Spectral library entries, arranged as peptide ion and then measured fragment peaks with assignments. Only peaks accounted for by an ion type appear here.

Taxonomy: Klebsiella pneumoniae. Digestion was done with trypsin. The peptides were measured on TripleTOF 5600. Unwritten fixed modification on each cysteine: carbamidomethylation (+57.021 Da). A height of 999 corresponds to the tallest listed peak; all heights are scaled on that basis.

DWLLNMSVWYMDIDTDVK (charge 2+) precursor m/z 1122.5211
159.09  97 (Imm-W); 199.18  71 (int(LL-CO)); 227.18  44 (int(LL)); 246.18  188 (y2); 274.12  381 (a2)
284.10  176 (b2-H2O); 302.11  999 (b2); 415.20  359 (b3); 462.25  99 (y4); 577.28  252 (y5)
690.37  201 (y6); 805.39  88 (y7); 936.44  111 (y8); 1099.50  194 (y9); 1285.57  246 (y10)
Reliability: almost certain

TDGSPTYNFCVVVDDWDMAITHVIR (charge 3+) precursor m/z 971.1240
215.14  117 (int(IT)); 217.08  585 (b2); 232.11  110 (int(CV-CO)); 234.12  87 (int(NF-CO)); 260.11  110 (int(CV))
262.12  86 (int(NF)); 274.10  127 (b3); 278.11  231 (int(YN)); 288.20  225 (y2); 302.11  235 (int(DW))
308.11  88 (int(FC)); 313.19  63 (y5^2); 314.17  65 (int(VVD)); 343.13  212 (b4-H2O); 359.17  101 (int(CVV))
361.13  98 (b4); 387.27  254 (y3); 417.14  84 (int(DDW)); 422.15  117 (int(NFC)); 429.20  89 (int(VVDD))
476.21  334 (int(PTYN)); 521.22  106 (int(NFCV)); 524.33  458 (y4); 623.28  222 (int(PTYNF)); 625.38  910 (y5)
738.46  841 (y6); 809.50  683 (y7); 940.54  999 (y8); 1055.57  831 (y9); 1241.65  521 (y10)
1356.67  373 (y11); 1471.69  741 (y12); 1570.77  600 (y13); 1669.83  443 (y14)
Reliability: highly likely